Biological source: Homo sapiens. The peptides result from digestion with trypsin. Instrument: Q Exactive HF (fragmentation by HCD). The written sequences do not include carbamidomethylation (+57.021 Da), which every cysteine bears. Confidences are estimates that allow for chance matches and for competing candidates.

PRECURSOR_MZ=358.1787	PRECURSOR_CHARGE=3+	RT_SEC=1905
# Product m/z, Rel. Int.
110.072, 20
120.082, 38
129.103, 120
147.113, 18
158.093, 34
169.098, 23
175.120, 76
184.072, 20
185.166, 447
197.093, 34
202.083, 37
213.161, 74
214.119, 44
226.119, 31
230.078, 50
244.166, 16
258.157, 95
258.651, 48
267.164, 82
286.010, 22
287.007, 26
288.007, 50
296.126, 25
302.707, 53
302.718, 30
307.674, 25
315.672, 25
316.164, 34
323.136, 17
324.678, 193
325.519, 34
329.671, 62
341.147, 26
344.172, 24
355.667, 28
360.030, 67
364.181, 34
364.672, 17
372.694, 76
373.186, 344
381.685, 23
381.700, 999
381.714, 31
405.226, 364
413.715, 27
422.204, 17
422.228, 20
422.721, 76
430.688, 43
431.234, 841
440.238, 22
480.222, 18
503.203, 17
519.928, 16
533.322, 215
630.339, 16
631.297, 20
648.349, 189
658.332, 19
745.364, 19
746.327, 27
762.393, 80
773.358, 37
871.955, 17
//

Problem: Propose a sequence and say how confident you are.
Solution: LVNDKFT(ph)R - confident

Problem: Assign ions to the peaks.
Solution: y(6)-H3PO4 2+ at 381.70, y(7)-H3PO4 2+ at 431.23, a(2) at 185.17, y(3)-H3PO4 at 405.23, y(4)-H3PO4 at 533.32, y(5)-H3PO4 2+ at 324.68, y(5)-H3PO4 at 648.35, y(2)-H3PO4 at 258.16, y(4)-H3PO4 2+ at 267.16, y(6)-H3PO4 at 762.39, y(1) at 175.12, b(2) at 213.16, int(ND) at 230.08, int(VN) at 214.12, y(6) 2+ at 430.69, Imm-F at 120.08, int(ND-CO) at 202.08, p-H3PO4 3+ at 325.52, y(1)-NH3 at 158.09, y(5) at 746.33, y(4) at 631.30, y(7) 2+ at 480.22, y(3) at 503.20